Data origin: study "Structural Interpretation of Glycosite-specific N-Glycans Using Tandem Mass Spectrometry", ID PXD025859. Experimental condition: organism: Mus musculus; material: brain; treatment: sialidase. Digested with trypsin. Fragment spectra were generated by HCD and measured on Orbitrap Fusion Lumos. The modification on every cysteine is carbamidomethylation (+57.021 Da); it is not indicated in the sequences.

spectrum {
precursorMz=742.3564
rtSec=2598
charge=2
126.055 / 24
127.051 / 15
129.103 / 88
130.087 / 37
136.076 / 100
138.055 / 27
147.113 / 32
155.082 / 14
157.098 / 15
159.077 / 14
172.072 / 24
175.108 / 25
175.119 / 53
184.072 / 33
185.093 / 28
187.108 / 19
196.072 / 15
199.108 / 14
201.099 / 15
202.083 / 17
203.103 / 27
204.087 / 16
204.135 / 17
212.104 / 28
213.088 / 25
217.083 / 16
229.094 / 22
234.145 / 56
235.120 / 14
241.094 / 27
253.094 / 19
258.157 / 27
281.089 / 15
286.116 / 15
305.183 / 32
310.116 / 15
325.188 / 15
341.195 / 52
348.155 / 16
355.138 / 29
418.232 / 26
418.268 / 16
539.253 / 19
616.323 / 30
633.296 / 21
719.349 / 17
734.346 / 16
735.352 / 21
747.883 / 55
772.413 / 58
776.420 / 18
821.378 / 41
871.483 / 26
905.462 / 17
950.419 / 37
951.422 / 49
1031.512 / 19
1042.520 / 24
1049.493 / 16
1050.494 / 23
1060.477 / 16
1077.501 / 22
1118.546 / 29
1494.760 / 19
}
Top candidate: TTYSCVGVFQHGK (confidence 0.99)
Modified residues: only the fixed ones | Molecular formula: C65H98N18O20S | Monoisotopic mass: 1482.6925 Da | Precursor mass error: +3.8 ppm | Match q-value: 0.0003 | Cleavage: one end was not made by the enzyme | Order not shown by the fragments: G7-V8, F9-Q10
Annotation:
y(1)-H2O 129.103
y(1)-NH3 130.087
immonium Y 136.076
y(1) 147.113
a(2) 175.108
b(2)-H2O 185.093
y(2)-NH3 187.108
b(2) 203.103
y(2) 204.135
y(3) 341.195
b(3)-H2O 348.155
y(5) 616.323
y(7) 772.413
y(8) 871.483
y(9) 1031.512
y(10) 1118.546